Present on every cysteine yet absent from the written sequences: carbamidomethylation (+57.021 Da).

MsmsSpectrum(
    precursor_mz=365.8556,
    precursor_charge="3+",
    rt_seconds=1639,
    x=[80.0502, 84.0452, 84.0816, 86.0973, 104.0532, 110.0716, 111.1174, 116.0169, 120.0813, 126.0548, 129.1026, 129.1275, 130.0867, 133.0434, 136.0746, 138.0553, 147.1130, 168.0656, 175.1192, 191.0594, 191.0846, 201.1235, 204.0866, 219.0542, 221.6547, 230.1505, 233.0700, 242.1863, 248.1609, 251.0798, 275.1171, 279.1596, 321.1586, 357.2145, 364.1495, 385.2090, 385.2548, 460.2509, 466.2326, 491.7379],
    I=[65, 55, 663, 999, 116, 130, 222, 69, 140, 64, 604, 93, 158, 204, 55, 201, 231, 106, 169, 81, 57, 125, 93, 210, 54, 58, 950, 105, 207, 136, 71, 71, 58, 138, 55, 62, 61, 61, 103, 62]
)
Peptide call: LKDICSMTK, 99%
Molecular formula: C45H82N12O15S2
Theoretical neutral mass: 1094.5464 Da
Mass error: -1.3 ppm
Matched intensity: 51%
Taxon: Mus musculus
Order taken from the database: I4-C5, S6-M7
Peak identities: 84.0816: immonium K-NH3; 86.0973: immonium L/I; 104.0532: immonium M; 129.1026: y1-H2O; 130.0867: y1-NH3; 133.0434: immonium C(cam); 147.1130: y1; 230.1505: y2-H2O; 242.1863: b2; 248.1609: y2; 357.2145: b3; 466.2326: y4; 491.7379: y8++

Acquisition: The sample originates from Mus musculus. The sample: strain: C57BL/6; material: testis extract; genotype: Mael knockout; time: 3 months of age; treatment: anti-ORF1p immunoprecipitation; rnase treatment: none. Digestion was done with trypsin. Which instrument and fragmentation? Q Exactive and HCD.